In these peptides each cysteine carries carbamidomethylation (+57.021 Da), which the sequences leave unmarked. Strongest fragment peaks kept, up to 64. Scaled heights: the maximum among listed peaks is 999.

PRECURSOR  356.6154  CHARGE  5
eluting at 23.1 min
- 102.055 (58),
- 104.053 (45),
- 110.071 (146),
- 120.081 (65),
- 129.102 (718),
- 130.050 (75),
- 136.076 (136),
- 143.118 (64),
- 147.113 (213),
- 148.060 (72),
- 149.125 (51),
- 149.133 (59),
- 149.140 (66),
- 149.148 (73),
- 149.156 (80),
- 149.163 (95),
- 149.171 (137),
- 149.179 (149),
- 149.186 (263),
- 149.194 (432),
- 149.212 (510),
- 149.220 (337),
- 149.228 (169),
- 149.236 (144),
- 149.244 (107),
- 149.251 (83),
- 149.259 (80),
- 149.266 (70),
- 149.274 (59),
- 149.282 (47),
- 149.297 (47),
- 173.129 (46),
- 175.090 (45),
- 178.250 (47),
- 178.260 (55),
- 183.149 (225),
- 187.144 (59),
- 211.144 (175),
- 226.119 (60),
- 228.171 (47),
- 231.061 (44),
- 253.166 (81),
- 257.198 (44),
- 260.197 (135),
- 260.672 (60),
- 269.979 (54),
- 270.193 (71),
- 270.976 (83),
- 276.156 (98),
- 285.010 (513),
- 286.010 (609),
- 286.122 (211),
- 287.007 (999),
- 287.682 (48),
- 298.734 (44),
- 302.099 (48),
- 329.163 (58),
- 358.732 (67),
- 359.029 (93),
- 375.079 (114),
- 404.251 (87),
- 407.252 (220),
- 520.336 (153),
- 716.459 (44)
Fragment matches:
* 148.060 = y1
* 276.156 = y2
* 404.251 = y3
* 287.682 = y5^2+
* 270.193 = b2
* 407.252 = b3
* 520.336 = b4
* 260.672 = b4^2+
* 130.050 = y1-18
* 253.166 = b2-17
* 716.459 = b6-18
* 358.732 = b6-18^2+
* 102.055 = E immonium
* 110.071 = H immonium
Candidate peptides: {"IRHLLTLKDDAVKKE": "90%"}
PTMs: none | Molecular formula: C79H139N23O23 | Error: -0.4 ppm | Matched intensity: 14% | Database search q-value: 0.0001

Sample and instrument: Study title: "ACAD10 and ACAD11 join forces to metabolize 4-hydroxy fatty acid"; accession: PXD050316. Sampled organism(s): Homo sapiens. Sample conditions: material: cell lysate affinity pull-down; extract: anti-HA pull-down. Digest: Glu-C. Recorded with HCD fragmentation (instrument: Orbitrap Fusion Lumos).